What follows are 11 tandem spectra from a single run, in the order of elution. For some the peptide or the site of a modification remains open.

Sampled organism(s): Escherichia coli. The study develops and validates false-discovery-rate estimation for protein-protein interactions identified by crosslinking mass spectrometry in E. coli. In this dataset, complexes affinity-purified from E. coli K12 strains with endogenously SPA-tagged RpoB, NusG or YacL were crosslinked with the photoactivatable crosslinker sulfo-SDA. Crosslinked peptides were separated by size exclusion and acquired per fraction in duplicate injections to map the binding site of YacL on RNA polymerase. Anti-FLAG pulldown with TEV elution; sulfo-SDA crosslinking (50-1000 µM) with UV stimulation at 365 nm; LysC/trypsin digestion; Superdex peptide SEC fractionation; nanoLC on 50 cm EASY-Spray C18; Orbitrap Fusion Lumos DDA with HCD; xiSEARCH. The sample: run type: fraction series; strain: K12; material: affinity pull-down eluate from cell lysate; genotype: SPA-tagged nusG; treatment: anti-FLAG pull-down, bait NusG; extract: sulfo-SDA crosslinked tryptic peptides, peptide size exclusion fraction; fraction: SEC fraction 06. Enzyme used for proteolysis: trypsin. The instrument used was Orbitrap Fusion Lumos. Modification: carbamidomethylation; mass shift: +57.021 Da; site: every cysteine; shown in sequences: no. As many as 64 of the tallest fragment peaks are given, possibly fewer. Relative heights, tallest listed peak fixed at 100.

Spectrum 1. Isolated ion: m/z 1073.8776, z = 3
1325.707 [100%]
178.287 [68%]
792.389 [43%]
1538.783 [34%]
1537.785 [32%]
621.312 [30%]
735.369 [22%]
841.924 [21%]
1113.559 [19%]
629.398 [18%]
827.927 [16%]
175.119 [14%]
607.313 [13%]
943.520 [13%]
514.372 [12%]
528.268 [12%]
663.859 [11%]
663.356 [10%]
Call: ALTYHGPHHVQVENVPDPGVEQADDIILR (90%)
Elemental formula: C142H219N41O45 | Mass error: +0.0 ppm | Cleavages seen: 10 of 28 | Observed mass: 3218.611 Da | Residues the ladder does not order: A1-V10, V12-E13, P16-D17, P18-E21, Q22-D24
Marked peaks:
1325.707 [100%] [y12]
178.287 [68%] [unassigned]
792.389 [43%] [b14++]
1538.783 [34%] [y14 isotope]
1537.785 [32%] [y14]
621.312 [30%] [b11++]
735.369 [22%] [b13++]
841.924 [21%] [b15++]
1113.559 [19%] [b10]
629.398 [18%] [y5]
827.927 [16%] [unassigned]
175.119 [14%] [y1]
607.313 [13%] [unassigned]
943.520 [13%] [y8]
514.372 [12%] [y4]
528.268 [12%] [y9-NH3++]
663.859 [11%] [y12++ isotope]
663.356 [10%] [y12++]

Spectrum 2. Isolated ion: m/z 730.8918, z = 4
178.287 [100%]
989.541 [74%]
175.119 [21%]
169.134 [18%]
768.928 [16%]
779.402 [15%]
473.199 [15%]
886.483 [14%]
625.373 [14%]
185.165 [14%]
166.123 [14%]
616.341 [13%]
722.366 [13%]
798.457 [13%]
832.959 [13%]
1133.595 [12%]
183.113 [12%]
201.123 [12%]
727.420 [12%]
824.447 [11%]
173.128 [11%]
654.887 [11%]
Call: AAGLATGNVSTAELQDATPAALVAHVTSRK (60%); anything else (40%)
Observed mass: 2919.538 Da
Marked peaks:
178.287 [100%] [unassigned]
989.541 [74%] [y19++]
175.119 [21%] [unassigned]
169.134 [18%] [unassigned]
768.928 [16%] [y15++]
779.402 [15%] [unassigned]
473.199 [15%] [unassigned]
886.483 [14%] [unassigned]
625.373 [14%] [y12++]
185.165 [14%] [unassigned]
166.123 [14%] [unassigned]
616.341 [13%] [unassigned]
722.366 [13%] [unassigned]
798.457 [13%] [y7]
832.959 [13%] [y16++]
1133.595 [12%] [unassigned]
183.113 [12%] [unassigned]
201.123 [12%] [unassigned]
727.420 [12%] [y6]
824.447 [11%] [y16-NH3++]
173.128 [11%] [unassigned]
654.887 [11%] [unassigned]

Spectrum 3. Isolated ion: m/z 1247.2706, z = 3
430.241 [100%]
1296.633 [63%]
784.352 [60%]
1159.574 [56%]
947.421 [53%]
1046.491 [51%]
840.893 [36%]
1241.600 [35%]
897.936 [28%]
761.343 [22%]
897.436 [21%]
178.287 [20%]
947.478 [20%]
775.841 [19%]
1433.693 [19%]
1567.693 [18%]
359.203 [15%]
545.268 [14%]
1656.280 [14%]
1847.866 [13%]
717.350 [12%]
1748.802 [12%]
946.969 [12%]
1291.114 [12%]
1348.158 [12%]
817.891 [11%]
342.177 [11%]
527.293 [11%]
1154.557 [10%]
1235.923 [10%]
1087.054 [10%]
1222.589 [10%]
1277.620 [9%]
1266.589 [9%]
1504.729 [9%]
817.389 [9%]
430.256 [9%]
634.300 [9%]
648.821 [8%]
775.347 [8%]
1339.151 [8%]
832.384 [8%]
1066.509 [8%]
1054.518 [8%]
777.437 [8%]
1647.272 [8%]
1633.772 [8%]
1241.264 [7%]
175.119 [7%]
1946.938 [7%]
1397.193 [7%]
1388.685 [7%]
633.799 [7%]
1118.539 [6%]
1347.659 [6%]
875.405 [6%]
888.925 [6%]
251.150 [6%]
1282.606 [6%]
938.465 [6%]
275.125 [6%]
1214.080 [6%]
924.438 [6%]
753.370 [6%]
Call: QRLEHLCEAEWDLLVVDEAHHLVWSEDAPSR (99%)
Elemental formula: C164H247N47O52S | Mass error: +1.4 ppm | Cleavages seen: 21 of 30 | Observed mass: 3738.790 Da | Residues the ladder does not order: Q1-E4, H5-L6, C7-E8, A9-E10, W11-D12, S25-E26, P29-S30
Marked peaks:
430.241 [100%] [y4]
1296.633 [63%] [y11]
784.352 [60%] [b12++]
1159.574 [56%] [y10]
947.421 [53%] [y8]
1046.491 [51%] [y9]
840.893 [36%] [b13++]
1241.600 [35%] [parent-NH3+++]
897.936 [28%] [b14++ isotope]
761.343 [22%] [y7]
897.436 [21%] [b14++]
178.287 [20%] [unassigned]
947.478 [20%] [b15++ isotope]
775.841 [19%] [b12-NH3++]
1433.693 [19%] [y12]
1567.693 [18%] [b12]
359.203 [15%] [y3]
545.268 [14%] [y5]
1656.280 [14%] [unassigned]
1847.866 [13%] [y16]
717.350 [12%] [y12++]
1748.802 [12%] [y15]
946.969 [12%] [b15++]
1291.114 [12%] [b21++]
1348.158 [12%] [b22++ isotope]
817.891 [11%] [y14++ isotope]
342.177 [11%] [y3-NH3]
527.293 [11%] [b4]
1154.557 [10%] [unassigned]
1235.923 [10%] [unassigned]
1087.054 [10%] [y19++]
1222.589 [10%] [b20++]
1277.620 [9%] [unassigned]
1266.589 [9%] [b10]
1504.729 [9%] [y13]
817.389 [9%] [y14++]
430.256 [9%] [unassigned]
634.300 [9%] [b10++ isotope]
648.821 [8%] [y11++]
775.347 [8%] [b12-H2O++]
1339.151 [8%] [b22-NH3++]
832.384 [8%] [b13-NH3++]
1066.509 [8%] [b8]
1054.518 [8%] [unassigned]
777.437 [8%] [b6]
1647.272 [8%] [b27-NH3++]
1633.772 [8%] [y14]
1241.264 [7%] [parent-H2O+++]
175.119 [7%] [y1]
1946.938 [7%] [y17]
1397.193 [7%] [b23++]
1388.685 [7%] [b23-NH3++]
633.799 [7%] [b10++]
1118.539 [6%] [b18++]
1347.659 [6%] [b22++]
875.405 [6%] [unassigned]
888.925 [6%] [b14-NH3++]
251.150 [6%] [int. HL]
1282.606 [6%] [b21-NH3++]
938.465 [6%] [b15-NH3++]
275.125 [6%] [int. HH]
1214.080 [6%] [b20-NH3++]
924.438 [6%] [y16++]
753.370 [6%] [unassigned]

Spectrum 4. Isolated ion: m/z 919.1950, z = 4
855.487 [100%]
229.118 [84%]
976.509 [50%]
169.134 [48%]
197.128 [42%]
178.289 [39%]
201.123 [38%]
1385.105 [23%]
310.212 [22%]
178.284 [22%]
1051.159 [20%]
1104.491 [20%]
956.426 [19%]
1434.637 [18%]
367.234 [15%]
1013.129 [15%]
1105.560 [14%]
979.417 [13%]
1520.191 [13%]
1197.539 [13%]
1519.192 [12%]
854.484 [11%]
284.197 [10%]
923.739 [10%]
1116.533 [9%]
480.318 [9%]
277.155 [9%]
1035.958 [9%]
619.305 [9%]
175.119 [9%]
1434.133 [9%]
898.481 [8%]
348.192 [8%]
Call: VEVPVLGIVENMSVHICSNCGHHEPIFGTGGAEK (90%)
Elemental formula: C158H249N45O50S3 | Mass error: +0.6 ppm | Cleavages seen: 10 of 33 | Observed mass: 3672.751 Da | Residues the ladder does not order: V1-E2, V3-L6, G7-I8, V9-M12, S13-V14, C17-H23, P25-F27, G28-K34
Marked peaks:
855.487 [100%] [unassigned]
229.118 [84%] [b2]
976.509 [50%] [y10]
169.134 [48%] [int. VP-CO]
197.128 [42%] [int. VP]
178.289 [39%] [unassigned]
201.123 [38%] [a2]
1385.105 [23%] [unassigned]
310.212 [22%] [int. PVL]
178.284 [22%] [unassigned]
1051.159 [20%] [unassigned]
1104.491 [20%] [y20++]
956.426 [19%] [y26+++]
1434.637 [18%] [y26++ isotope]
367.234 [15%] [int. PVLG]
1013.129 [15%] [y28+++]
1105.560 [14%] [y11]
979.417 [13%] [y18++]
1520.191 [13%] [unassigned]
1197.539 [13%] [y22++]
1519.192 [12%] [y28++]
854.484 [11%] [unassigned]
284.197 [10%] [int. LGI]
923.739 [10%] [unassigned]
1116.533 [9%] [unassigned]
480.318 [9%] [int. PVLGI]
277.155 [9%] [unassigned]
1035.958 [9%] [y19++]
619.305 [9%] [y7]
175.119 [9%] [unassigned]
1434.133 [9%] [y26++]
898.481 [8%] [unassigned]
348.192 [8%] [unassigned]

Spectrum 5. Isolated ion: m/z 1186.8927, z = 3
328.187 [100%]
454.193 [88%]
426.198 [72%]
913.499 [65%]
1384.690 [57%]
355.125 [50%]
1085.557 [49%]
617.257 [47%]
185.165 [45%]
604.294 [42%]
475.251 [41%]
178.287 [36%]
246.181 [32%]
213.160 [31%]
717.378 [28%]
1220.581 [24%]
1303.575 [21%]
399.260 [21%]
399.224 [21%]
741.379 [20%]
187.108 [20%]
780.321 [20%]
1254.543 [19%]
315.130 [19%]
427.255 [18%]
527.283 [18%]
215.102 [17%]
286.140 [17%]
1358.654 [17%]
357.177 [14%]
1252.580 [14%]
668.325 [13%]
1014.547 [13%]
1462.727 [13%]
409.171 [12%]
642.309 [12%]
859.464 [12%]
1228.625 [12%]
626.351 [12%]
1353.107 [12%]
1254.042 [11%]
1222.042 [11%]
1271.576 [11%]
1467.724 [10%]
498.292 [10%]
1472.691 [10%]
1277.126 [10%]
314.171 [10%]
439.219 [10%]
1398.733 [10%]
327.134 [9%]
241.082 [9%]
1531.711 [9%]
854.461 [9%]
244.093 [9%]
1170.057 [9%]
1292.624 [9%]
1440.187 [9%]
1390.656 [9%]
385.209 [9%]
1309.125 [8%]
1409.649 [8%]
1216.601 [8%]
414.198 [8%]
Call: LVDVAQDLVVTEDDCGTHEGIM(+15.99)MTPVIEGGDVK (50%); LVDVAQDLVVTEDDCGTHEGIMM(+15.99)TPVIEGGDVK (50%)
The site of the modification is ambiguous.
Observed mass: 3557.656 Da
Marked peaks for the first candidate:
328.187 [100%] [b3]
454.193 [88%] [unassigned]
426.198 [72%] [unassigned]
913.499 [65%] [y9]
1384.690 [57%] [unassigned]
355.125 [50%] [unassigned]
1085.557 [49%] [unassigned]
617.257 [47%] [unassigned]
185.165 [45%] [a2]
604.294 [42%] [y6]
475.251 [41%] [y5]
178.287 [36%] [unassigned]
246.181 [32%] [y2]
213.160 [31%] [b2]
717.378 [28%] [y7]
1220.581 [24%] [unassigned]
1303.575 [21%] [y24++]
399.260 [21%] [a4]
399.224 [21%] [int. VIEG]
741.379 [20%] [b7]
187.108 [20%] [unassigned]
780.321 [20%] [unassigned]
1254.543 [19%] [y23++ isotope]
315.130 [19%] [int. AQD]
427.255 [18%] [b4]
527.283 [18%] [unassigned]
215.102 [17%] [unassigned]
286.140 [17%] [int. DVA]
1358.654 [17%] [unassigned]
357.177 [14%] [int. QDL]
1252.580 [14%] [unassigned]
668.325 [13%] [unassigned]
1014.547 [13%] [y10]
1462.727 [13%] [y14]
409.171 [12%] [unassigned]
642.309 [12%] [unassigned]
859.464 [12%] [unassigned]
1228.625 [12%] [y12-CH4SO]
626.351 [12%] [b6]
1353.107 [12%] [y25++]
1254.042 [11%] [y23++]
1222.042 [11%] [y23-CH4SO++]
1271.576 [11%] [y24-CH4SO++]
1467.724 [10%] [unassigned]
498.292 [10%] [b5]
1472.691 [10%] [unassigned]
1277.126 [10%] [unassigned]
314.171 [10%] [int. VDV]
439.219 [10%] [unassigned]
1398.733 [10%] [y14-CH4SO]
327.134 [9%] [unassigned]
241.082 [9%] [unassigned]
1531.711 [9%] [unassigned]
854.461 [9%] [b8]
244.093 [9%] [int. EGG]
1170.057 [9%] [unassigned]
1292.624 [9%] [y12]
1440.187 [9%] [unassigned]
1390.656 [9%] [unassigned]
385.209 [9%] [int. VDVA]
1309.125 [8%] [unassigned]
1409.649 [8%] [y26++]
1216.601 [8%] [unassigned]
414.198 [8%] [int. DVAQ]

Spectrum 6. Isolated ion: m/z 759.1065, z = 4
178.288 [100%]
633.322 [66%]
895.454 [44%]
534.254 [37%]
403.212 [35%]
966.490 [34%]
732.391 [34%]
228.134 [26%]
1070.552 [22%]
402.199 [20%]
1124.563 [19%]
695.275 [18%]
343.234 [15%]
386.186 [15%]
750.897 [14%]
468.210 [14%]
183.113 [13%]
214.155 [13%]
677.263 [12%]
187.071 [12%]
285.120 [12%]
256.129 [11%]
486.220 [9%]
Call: M(+15.99)MLTDSVSSVQIEDAASQSAAYVVMPMR (50%); MM(+15.99)LTDSVSSVQIEDAASQSAAYVVMPMR (40%)
The site of the modification is ambiguous.
Observed mass: 3032.397 Da
Marked peaks for the first candidate:
178.288 [100%] [unassigned]
633.322 [66%] [y5]
895.454 [44%] [y7]
534.254 [37%] [y4]
403.212 [35%] [y3]
966.490 [34%] [y8]
732.391 [34%] [y6]
228.134 [26%] [int. VQ]
1070.552 [22%] [unassigned]
402.199 [20%] [int. SSVQ]
1124.563 [19%] [y10]
695.275 [18%] [b6]
343.234 [15%] [unassigned]
386.186 [15%] [y3-NH3]
750.897 [14%] [unassigned]
468.210 [14%] [unassigned]
183.113 [13%] [unassigned]
214.155 [13%] [unassigned]
677.263 [12%] [b6-H2O]
187.071 [12%] [int. DA]
285.120 [12%] [unassigned]
256.129 [11%] [unassigned]
486.220 [9%] [int. QIED]

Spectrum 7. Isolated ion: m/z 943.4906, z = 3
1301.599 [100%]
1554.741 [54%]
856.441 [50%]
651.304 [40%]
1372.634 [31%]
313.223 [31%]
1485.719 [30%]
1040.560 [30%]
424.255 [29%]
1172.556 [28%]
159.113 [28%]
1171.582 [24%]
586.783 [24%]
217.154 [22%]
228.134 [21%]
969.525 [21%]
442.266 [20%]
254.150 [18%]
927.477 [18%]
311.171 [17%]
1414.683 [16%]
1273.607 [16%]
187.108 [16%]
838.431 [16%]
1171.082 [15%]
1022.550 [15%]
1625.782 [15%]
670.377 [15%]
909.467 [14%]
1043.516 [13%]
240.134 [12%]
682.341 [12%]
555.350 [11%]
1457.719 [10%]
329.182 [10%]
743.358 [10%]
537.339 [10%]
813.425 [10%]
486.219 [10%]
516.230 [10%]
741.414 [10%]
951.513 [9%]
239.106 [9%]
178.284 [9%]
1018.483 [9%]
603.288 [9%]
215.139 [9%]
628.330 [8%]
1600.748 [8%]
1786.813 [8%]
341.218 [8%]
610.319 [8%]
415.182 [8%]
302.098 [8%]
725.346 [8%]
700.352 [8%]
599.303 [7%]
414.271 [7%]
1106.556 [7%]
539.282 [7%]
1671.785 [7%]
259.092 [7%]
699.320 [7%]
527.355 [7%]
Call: IGGITLDADLAPGEYRPLTEEEIASVV (90%)
Elemental formula: C125H202N30O44 | Mass error: +0.3 ppm | Cleavages seen: 12 of 26 | Observed mass: 2827.450 Da | Residues the ladder does not order: I1-G3, P12-E21, I23-S25
Marked peaks:
1301.599 [100%] [unassigned]
1554.741 [54%] [unassigned]
856.441 [50%] [b9]
651.304 [40%] [unassigned]
1372.634 [31%] [unassigned]
313.223 [31%] [a4]
1485.719 [30%] [unassigned]
1040.560 [30%] [b11]
424.255 [29%] [b5-H2O]
1172.556 [28%] [unassigned]
159.113 [28%] [unassigned]
1171.582 [24%] [b22++ isotope]
586.783 [24%] [unassigned]
217.154 [22%] [y2]
228.134 [21%] [b3]
969.525 [21%] [b10]
442.266 [20%] [b5]
254.150 [18%] [unassigned]
927.477 [18%] [unassigned]
311.171 [17%] [unassigned]
1414.683 [16%] [unassigned]
1273.607 [16%] [unassigned]
187.108 [16%] [unassigned]
838.431 [16%] [b9-H2O]
1171.082 [15%] [b22++]
1022.550 [15%] [b11-H2O]
1625.782 [15%] [unassigned]
670.377 [15%] [b7]
909.467 [14%] [unassigned]
1043.516 [13%] [unassigned]
240.134 [12%] [unassigned]
682.341 [12%] [unassigned]
555.350 [11%] [b6]
1457.719 [10%] [unassigned]
329.182 [10%] [int. GGIT]
743.358 [10%] [unassigned]
537.339 [10%] [b6-H2O]
813.425 [10%] [unassigned]
486.219 [10%] [unassigned]
516.230 [10%] [unassigned]
741.414 [10%] [b8]
951.513 [9%] [b10-H2O]
239.106 [9%] [unassigned]
178.284 [9%] [unassigned]
1018.483 [9%] [unassigned]
603.288 [9%] [int. PGEYR]
215.139 [9%] [unassigned]
628.330 [8%] [unassigned]
1600.748 [8%] [unassigned]
1786.813 [8%] [unassigned]
341.218 [8%] [b4]
610.319 [8%] [unassigned]
415.182 [8%] [int. LDAD]
302.098 [8%] [int. DAD]
725.346 [8%] [unassigned]
700.352 [8%] [unassigned]
599.303 [7%] [unassigned]
414.271 [7%] [a5]
1106.556 [7%] [b21++]
539.282 [7%] [unassigned]
1671.785 [7%] [unassigned]
259.092 [7%] [unassigned]
699.320 [7%] [int. PLTEEE]
527.355 [7%] [a6]

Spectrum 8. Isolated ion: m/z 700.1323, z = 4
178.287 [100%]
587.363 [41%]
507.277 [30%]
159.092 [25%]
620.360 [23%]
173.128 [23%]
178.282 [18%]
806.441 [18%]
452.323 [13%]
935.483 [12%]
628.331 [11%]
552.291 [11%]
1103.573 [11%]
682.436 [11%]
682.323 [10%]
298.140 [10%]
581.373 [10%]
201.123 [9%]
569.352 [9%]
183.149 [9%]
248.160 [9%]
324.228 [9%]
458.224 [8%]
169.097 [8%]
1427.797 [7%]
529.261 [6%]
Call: SLQEAVMEEIIKPILPAEWLTSATK (90%)
Elemental formula: C127H209N29O39S | Mass error: +0.6 ppm | Cleavages seen: 10 of 24 | Observed mass: 2796.500 Da | Residues the ladder does not order: S1-L2, Q3-E4, M7-L15, P16-A17, T21-A23, T24-K25
Marked peaks:
178.287 [100%] [unassigned]
587.363 [41%] [unassigned]
507.277 [30%] [y5]
159.092 [25%] [imm W]
620.360 [23%] [y6]
173.128 [23%] [a2]
178.282 [18%] [unassigned]
806.441 [18%] [y7]
452.323 [13%] [int. IIKP]
935.483 [12%] [y8]
628.331 [11%] [b6]
552.291 [11%] [y10++]
1103.573 [11%] [y10]
682.436 [11%] [unassigned]
682.323 [10%] [unassigned]
298.140 [10%] [int. PAE]
581.373 [10%] [unassigned]
201.123 [9%] [b2]
569.352 [9%] [unassigned]
183.149 [9%] [unassigned]
248.160 [9%] [y2]
324.228 [9%] [int. PIL]
458.224 [8%] [b4]
169.097 [8%] [int. PA]
1427.797 [7%] [unassigned]
529.261 [6%] [b5]

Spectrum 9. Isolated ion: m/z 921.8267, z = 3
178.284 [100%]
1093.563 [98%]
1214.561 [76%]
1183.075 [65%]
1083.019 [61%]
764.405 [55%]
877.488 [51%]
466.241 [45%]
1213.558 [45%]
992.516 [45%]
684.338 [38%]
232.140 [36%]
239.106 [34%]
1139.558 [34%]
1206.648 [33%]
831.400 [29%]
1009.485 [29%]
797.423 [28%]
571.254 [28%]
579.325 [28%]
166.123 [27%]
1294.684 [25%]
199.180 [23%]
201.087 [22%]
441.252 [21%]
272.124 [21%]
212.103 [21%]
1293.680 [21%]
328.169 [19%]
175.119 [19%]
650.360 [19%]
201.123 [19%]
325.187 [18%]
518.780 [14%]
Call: ILPMVQDILTTSGTSLTDINALAYGR (90%)
Elemental formula: C121H203N31O40S | Mass error: +2.1 ppm | Cleavages seen: 12 of 25 | Observed mass: 2762.458 Da | Residues the ladder does not order: I1-D7, I8-T14, A23-Y24
Marked peaks:
178.284 [100%] [unassigned]
1093.563 [98%] [y10]
1214.561 [76%] [unassigned]
1183.075 [65%] [unassigned]
1083.019 [61%] [unassigned]
764.405 [55%] [y7]
877.488 [51%] [y8]
466.241 [45%] [y4]
1213.558 [45%] [unassigned]
992.516 [45%] [y9]
684.338 [38%] [int. PMVQDI]
232.140 [36%] [y2]
239.106 [34%] [unassigned]
1139.558 [34%] [unassigned]
1206.648 [33%] [y11]
831.400 [29%] [unassigned]
1009.485 [29%] [unassigned]
797.423 [28%] [b7]
571.254 [28%] [int. PMVQD]
579.325 [28%] [y5]
166.123 [27%] [unassigned]
1294.684 [25%] [y12 isotope]
199.180 [23%] [a2]
201.087 [22%] [unassigned]
441.252 [21%] [int. LPMV]
272.124 [21%] [unassigned]
212.103 [21%] [unassigned]
1293.680 [21%] [y12]
328.169 [19%] [int. PMV]
175.119 [19%] [y1]
650.360 [19%] [y6]
201.123 [19%] [int. SL]
325.187 [18%] [unassigned]
518.780 [14%] [unassigned]

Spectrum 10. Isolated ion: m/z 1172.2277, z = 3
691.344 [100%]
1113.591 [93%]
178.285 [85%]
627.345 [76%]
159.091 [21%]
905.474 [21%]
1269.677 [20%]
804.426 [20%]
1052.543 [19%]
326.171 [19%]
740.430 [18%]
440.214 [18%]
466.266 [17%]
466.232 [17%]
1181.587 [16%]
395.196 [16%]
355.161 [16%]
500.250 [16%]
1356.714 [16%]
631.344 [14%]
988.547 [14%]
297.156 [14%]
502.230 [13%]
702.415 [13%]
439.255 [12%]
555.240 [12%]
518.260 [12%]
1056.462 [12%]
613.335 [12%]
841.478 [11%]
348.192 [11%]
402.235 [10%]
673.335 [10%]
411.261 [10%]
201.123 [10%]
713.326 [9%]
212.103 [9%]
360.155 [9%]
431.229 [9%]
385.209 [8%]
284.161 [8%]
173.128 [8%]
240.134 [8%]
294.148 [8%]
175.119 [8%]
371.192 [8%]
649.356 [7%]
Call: FSLSTLPAADFPNLDDWQSEVEFTLPQATM(+15.99)K (90%)
Elemental formula: C159H236N36O52S | Mass error: -1.1 ppm | Cleavages seen: 10 of 30 | Observed mass: 3513.661 Da | Residues the ladder does not order: F1-L3, S4-L6, P7-V21, P26-Q27, M30-K31
Marked peaks:
691.344 [100%] [y6]
1113.591 [93%] [unassigned]
178.285 [85%] [unassigned]
627.345 [76%] [y6-CH4SO]
159.091 [21%] [imm W]
905.474 [21%] [y8]
1269.677 [20%] [unassigned]
804.426 [20%] [y7]
1052.543 [19%] [y9]
326.171 [19%] [unassigned]
740.430 [18%] [y7-CH4SO]
440.214 [18%] [int. PNLD]
466.266 [17%] [unassigned]
466.232 [17%] [y4]
1181.587 [16%] [y10]
395.196 [16%] [y3]
355.161 [16%] [int. PAAD]
500.250 [16%] [unassigned]
1356.714 [16%] [unassigned]
631.344 [14%] [b6-H2O]
988.547 [14%] [y9-CH4SO]
297.156 [14%] [int. PQA]
502.230 [13%] [int. PAADF]
702.415 [13%] [unassigned]
439.255 [12%] [unassigned]
555.240 [12%] [int. PNLDD]
518.260 [12%] [b5-H2O]
1056.462 [12%] [unassigned]
613.335 [12%] [unassigned]
841.478 [11%] [y8-CH4SO]
348.192 [11%] [b3]
402.235 [10%] [y4-CH4SO]
673.335 [10%] [y6-H2O]
411.261 [10%] [unassigned]
201.123 [10%] [unassigned]
713.326 [9%] [unassigned]
212.103 [9%] [unassigned]
360.155 [9%] [int. DFP]
431.229 [9%] [unassigned]
385.209 [8%] [unassigned]
284.161 [8%] [unassigned]
173.128 [8%] [unassigned]
240.134 [8%] [int. PAA]
294.148 [8%] [y2]
175.119 [8%] [unassigned]
371.192 [8%] [unassigned]
649.356 [7%] [b6]

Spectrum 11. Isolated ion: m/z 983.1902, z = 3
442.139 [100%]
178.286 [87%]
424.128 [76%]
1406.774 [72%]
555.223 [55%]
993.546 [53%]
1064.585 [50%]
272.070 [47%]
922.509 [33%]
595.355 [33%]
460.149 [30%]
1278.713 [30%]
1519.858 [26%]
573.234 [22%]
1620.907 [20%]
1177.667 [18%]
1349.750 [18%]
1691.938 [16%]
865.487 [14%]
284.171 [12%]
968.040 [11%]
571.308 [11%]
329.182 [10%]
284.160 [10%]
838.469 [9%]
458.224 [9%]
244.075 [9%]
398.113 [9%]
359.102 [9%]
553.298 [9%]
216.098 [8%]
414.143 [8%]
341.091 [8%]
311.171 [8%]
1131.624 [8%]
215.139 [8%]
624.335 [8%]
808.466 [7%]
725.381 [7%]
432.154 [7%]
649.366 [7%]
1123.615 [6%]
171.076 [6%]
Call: (-17.03)-QCSTLLNTIELATLGATLAAGGVNPLTHK (99%)
Elemental formula: C128H215N35O42S | Mass error: +0.1 ppm | Cleavages seen: 19 of 28 | Observed mass: 2946.549 Da | Residues the ladder does not order: Q1-C2, N7-L11, V23-N24, P25-T27, H28-K29
Marked peaks:
442.139 [100%] [b4-H2O]
178.286 [87%] [unassigned]
424.128 [76%] [unassigned]
1406.774 [72%] [y15]
555.223 [55%] [b5-H2O]
993.546 [53%] [y10]
1064.585 [50%] [y11]
272.070 [47%] [b2]
922.509 [33%] [y9]
595.355 [33%] [y5]
460.149 [30%] [b4]
1278.713 [30%] [y13]
1519.858 [26%] [y16]
573.234 [22%] [b5]
1620.907 [20%] [y17]
1177.667 [18%] [y12]
1349.750 [18%] [y14]
1691.938 [16%] [y18]
865.487 [14%] [y8]
284.171 [12%] [y2]
968.040 [11%] [unassigned]
571.308 [11%] [unassigned]
329.182 [10%] [int. LNT]
284.160 [10%] [unassigned]
838.469 [9%] [unassigned]
458.224 [9%] [int. NTIE]
244.075 [9%] [a2]
398.113 [9%] [unassigned]
359.102 [9%] [b3]
553.298 [9%] [unassigned]
216.098 [8%] [int. NT]
414.143 [8%] [unassigned]
341.091 [8%] [b3-H2O]
311.171 [8%] [int. VNP]
1131.624 [8%] [y23++]
215.139 [8%] [int. TL]
624.335 [8%] [unassigned]
808.466 [7%] [y7]
725.381 [7%] [unassigned]
432.154 [7%] [a4]
649.366 [7%] [unassigned]
1123.615 [6%] [unassigned]
171.076 [6%] [unassigned]